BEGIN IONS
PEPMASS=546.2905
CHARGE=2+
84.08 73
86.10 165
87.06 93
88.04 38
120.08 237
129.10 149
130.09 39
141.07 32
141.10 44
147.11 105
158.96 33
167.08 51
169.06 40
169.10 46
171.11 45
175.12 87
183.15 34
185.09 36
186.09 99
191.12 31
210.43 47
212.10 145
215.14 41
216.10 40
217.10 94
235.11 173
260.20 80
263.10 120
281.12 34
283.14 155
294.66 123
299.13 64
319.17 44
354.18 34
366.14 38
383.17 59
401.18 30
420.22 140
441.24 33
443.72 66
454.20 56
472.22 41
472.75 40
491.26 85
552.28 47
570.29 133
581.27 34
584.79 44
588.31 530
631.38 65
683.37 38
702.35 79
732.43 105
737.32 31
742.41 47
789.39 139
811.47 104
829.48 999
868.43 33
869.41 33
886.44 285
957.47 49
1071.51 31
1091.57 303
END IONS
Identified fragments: 84.08 = immonium K-NH3 | 86.10 = immonium L/I | 87.06 = immonium N | 88.04 = immonium D | 120.08 = immonium F | 129.10 = y1-H2O | 130.09 = y1-NH3 | 147.11 = y1 | 235.11 = a2 | 260.20 = y2 | 263.10 = b2 | 441.24 = internal-PTNK | 472.75 = y8^2+ | 570.29 = internal-PTNKE | 631.38 = y5 | 683.37 = internal-PTNKEI | 732.43 = y6 | 811.47 = y7-H2O | 829.48 = y7 | 1091.57 = p
Top candidate: FDPTNKEIK
ID confidence: 0.99
Molecular formula: C49H78N12O16
Monoisotopic mass: 1090.5659 Da
Share of listed intensity explained: 48%
Source protein: Uncharacterized protein (NCAV_1290, A0A2K5AS50)
Protein positions: 260-268
Observed mass: 1090.566 Da
Order not fixed by the main ion series: N5-E7

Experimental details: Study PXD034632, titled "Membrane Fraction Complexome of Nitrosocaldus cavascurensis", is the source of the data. The material is from Candidatus Nitrosocaldus cavascurensis. Sample conditions: material: cell membrane fraction; medium: freshwater medium with 1 mM ammonium chloride and 1 mM pyruvate; setting: bioreactor batch culture at 68 °C, pH 7.0; extract: n-dodecyl-beta-D-maltoside solubilized membrane proteins, blue-native PAGE gel bands. Proteolytic enzyme: trypsin. MS used: Q Exactive HF. These are deconvoluted peaks, so an ion of higher charge, the precursor included, can appear at its 1+ m/z.